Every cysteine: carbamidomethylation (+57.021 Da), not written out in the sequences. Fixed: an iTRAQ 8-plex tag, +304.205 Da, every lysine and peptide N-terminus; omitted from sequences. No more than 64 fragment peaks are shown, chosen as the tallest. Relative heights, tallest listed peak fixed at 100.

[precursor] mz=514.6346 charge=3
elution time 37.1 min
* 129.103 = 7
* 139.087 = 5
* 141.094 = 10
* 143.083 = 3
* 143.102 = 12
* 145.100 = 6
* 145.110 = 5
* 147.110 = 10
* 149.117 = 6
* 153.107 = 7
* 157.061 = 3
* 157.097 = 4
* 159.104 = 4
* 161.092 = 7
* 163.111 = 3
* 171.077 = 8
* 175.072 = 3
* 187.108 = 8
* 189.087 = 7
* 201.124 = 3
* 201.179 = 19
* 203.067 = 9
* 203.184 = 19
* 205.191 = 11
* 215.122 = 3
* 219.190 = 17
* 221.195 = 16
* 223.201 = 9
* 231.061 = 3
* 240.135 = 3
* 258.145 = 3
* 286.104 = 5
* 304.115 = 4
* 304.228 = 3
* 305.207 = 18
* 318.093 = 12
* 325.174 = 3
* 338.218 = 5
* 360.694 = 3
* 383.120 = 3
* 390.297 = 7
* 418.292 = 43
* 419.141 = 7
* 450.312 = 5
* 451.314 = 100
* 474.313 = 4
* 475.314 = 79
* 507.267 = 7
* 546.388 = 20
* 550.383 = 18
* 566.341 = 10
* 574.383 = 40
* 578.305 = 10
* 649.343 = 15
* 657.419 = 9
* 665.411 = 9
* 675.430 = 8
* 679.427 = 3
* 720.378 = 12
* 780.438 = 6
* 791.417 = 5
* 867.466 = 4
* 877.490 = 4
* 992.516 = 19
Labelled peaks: y1 at 451.314 | b2 at 475.314 | b1 at 418.292 | b3 at 574.383 | a3 at 546.388 | b7 at 992.516 | y2 at 550.383 | SDD internal at 318.093 | y3 at 665.411 | SD internal at 203.067 | b4-H2O at 657.419 | TS-H2O internal at 171.077 | b4 at 675.430 | a1 at 390.297 | TS-CO internal at 161.092 | TSDD internal at 419.141 | GV-CO internal at 129.103 | TS internal at 189.087 | y4 at 780.438 | TSD-H2O internal at 286.104 | b6 at 877.490 | GV internal at 157.097 | y5 at 867.466 | TSD internal at 304.115 | GVT-H2O internal at 240.135 | SD-CO internal at 175.072 | DD internal at 231.061 | GVT internal at 258.145 | VT internal at 201.124
First choice: LGVTSDDVK
Assignment confidence: 99%
Close rivals: n/a
Formula: C53[13C]14H116N16[15N]2O22; Error: -6.6 ppm; Matched intensity: 62%; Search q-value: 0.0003; Measured neutral mass: 1540.882 Da; Residues the ladder does not order: none

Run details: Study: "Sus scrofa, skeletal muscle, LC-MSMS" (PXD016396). The analysed material came from Sus scrofa domesticus. The sample: run type: fraction series; strain: Duroc x Landrace x Large White crossbred; material: longissimus dorsi skeletal muscle; multiplexed diets: control (1.31% lysine), lysine deficiency (0.83% lysine), lysine rescue, pooled reference; fraction: 8. The protease used was trypsin. Spectra from Orbitrap Fusion, fragmentation method HCD.